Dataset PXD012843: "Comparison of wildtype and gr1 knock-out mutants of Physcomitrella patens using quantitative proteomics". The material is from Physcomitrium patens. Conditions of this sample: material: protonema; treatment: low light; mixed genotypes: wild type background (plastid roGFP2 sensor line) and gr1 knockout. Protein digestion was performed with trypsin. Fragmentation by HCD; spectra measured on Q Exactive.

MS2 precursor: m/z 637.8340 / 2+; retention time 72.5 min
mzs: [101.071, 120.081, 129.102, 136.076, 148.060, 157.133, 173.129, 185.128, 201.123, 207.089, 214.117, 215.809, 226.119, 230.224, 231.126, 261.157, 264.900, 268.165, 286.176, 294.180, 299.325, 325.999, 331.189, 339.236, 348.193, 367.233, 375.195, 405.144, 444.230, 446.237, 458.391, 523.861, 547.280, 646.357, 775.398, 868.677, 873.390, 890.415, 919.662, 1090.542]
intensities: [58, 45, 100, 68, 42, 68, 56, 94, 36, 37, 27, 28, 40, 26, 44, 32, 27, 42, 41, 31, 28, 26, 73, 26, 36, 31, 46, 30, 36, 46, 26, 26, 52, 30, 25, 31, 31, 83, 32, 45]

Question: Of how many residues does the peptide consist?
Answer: It contains 12 residues.

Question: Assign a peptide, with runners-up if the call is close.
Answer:
1) LATVDEVTANKN (prob. 99%)

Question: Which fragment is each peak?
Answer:
| m/z | ion |
|---|---|
| 185.13 | b2 |
| 890.42 | y8 |
| 157.13 | a2 |
| 547.28 | y5 |
| 375.20 | y3 |
| 446.24 | y4 |
| 1090.54 | y10 |
| 268.17 | b3-H2O |
| 286.18 | b3 |
| 261.16 | y2 |
| 873.39 | y8-NH3 |
| 367.23 | b4-H2O |
| 646.36 | y6 |
| 775.40 | y7 |

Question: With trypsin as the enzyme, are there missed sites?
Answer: Yes, 1; the enzyme did not cut after K11.